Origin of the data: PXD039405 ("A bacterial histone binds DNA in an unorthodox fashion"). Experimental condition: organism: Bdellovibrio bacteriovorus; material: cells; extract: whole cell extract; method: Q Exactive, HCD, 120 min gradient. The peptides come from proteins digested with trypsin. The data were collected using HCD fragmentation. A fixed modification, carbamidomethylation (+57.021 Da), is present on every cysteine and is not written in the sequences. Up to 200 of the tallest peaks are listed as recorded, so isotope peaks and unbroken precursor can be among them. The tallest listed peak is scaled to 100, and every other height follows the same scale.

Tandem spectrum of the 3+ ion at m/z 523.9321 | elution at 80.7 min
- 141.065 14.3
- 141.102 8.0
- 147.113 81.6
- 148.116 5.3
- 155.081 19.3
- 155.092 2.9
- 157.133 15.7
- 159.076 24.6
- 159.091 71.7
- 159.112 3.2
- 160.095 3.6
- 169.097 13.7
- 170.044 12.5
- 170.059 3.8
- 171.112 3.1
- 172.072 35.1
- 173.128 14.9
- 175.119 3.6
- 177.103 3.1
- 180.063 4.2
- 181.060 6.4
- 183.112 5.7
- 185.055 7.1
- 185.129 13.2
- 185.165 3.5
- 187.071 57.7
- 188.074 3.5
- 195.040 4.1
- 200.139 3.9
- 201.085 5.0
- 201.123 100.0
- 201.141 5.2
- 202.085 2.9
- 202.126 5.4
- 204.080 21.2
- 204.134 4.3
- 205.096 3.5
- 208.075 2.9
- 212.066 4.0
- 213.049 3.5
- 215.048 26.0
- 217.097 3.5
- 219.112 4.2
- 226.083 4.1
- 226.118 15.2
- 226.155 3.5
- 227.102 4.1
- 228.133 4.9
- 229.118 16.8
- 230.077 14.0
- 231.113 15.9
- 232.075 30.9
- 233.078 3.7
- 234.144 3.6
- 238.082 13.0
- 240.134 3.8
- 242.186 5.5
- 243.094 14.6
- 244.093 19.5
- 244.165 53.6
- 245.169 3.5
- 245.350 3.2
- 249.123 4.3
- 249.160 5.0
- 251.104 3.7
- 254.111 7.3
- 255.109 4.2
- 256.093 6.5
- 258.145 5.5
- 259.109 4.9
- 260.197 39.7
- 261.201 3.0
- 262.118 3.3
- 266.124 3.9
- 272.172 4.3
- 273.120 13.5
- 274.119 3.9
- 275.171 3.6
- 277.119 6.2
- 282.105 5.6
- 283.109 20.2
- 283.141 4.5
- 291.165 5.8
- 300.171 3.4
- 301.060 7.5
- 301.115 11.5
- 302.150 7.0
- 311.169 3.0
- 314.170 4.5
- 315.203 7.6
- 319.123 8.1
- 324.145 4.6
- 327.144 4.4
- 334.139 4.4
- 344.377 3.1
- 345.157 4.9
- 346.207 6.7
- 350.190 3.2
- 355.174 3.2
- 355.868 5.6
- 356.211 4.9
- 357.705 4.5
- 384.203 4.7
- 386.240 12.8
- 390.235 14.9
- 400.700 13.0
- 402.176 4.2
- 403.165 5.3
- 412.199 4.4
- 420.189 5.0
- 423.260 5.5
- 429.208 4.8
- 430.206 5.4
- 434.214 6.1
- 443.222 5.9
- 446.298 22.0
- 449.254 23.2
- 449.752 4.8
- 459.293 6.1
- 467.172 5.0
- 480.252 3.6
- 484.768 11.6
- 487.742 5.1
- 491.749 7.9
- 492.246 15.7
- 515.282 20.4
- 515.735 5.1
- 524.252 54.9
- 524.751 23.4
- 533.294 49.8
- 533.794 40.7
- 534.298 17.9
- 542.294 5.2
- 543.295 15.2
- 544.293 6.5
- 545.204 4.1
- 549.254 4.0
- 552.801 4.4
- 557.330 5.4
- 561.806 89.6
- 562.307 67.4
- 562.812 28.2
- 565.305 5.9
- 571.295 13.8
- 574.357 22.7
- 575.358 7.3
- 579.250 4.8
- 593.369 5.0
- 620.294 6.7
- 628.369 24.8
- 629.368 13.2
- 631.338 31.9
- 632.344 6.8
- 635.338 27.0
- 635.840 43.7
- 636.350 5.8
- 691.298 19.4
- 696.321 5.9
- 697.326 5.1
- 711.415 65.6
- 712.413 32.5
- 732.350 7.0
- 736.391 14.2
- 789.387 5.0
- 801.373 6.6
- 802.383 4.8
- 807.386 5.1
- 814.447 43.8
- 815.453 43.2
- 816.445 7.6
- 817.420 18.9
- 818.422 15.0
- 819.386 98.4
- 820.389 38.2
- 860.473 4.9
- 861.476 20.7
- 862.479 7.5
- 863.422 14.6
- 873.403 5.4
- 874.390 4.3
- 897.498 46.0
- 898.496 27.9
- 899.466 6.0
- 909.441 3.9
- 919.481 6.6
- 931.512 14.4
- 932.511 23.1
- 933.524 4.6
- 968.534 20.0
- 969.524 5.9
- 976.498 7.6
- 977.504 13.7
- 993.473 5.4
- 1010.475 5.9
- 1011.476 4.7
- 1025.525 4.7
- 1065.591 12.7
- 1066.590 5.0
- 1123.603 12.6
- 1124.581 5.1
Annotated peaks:
mz,ion
147.113,y_1 +K
260.197,y_2 +L
446.298,y_4 +SV
574.357,y_5 +Q
711.415,y_6 +H
356.211,y_6++
897.498,y_7 +W
449.254,y_7++
968.534,y_8 +A
484.768,y_8++
1065.591,y_9 +P
533.294,y_9++
561.806,y_10++ +G
635.338,y_11++ +F
172.072,b_3 +GGG
301.115,b_4 +E
242.186,y_2-H2O
557.330,y_5-NH3
552.801,y_10-H2O++
283.109,b_4-H2O
273.120,a_4
226.083,int GGE-H2O
226.118,int GPA
244.093,int GGE
302.150,int FGP
334.139,int GEF
355.174,int PAW
412.199,int GPAW
620.294,int PAWHQ
159.091,imm W
148.116,y_1 M+1
160.095,imm W M+1
261.201,y_2 M+1
449.752,y_7++ M+1
533.794,y_9++ M+1
534.298,y_9++ M+2
562.307,y_10++ M+1
562.812,y_10++ M+2
575.358,y_5 M+1
712.413,y_6 M+1
898.496,y_7 M+1
1066.590,y_9 M+1
Top hit: GGGEFGPAWHQSVLK (0.99)
Modifications: none | Monoisotopic mass: 1568.7736 Da | Precursor error: +0.6 ppm | Bonds covered: 11 of 14 | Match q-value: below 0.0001 | Protein match: Prolyl oligopeptidase (B9G79_02160, A0A1Z3N4W7) | Location: 513-527 | Neutral mass: 1568.774 Da | Stretches of unproven order: S12-V13
Another precursor seems to contribute: IAEDILVSGK [z=2] - b_2 185.129, y_2 204.134, y_3 291.165, b_3 314.170, y_4 390.235, y_8 860.473, y_9 931.512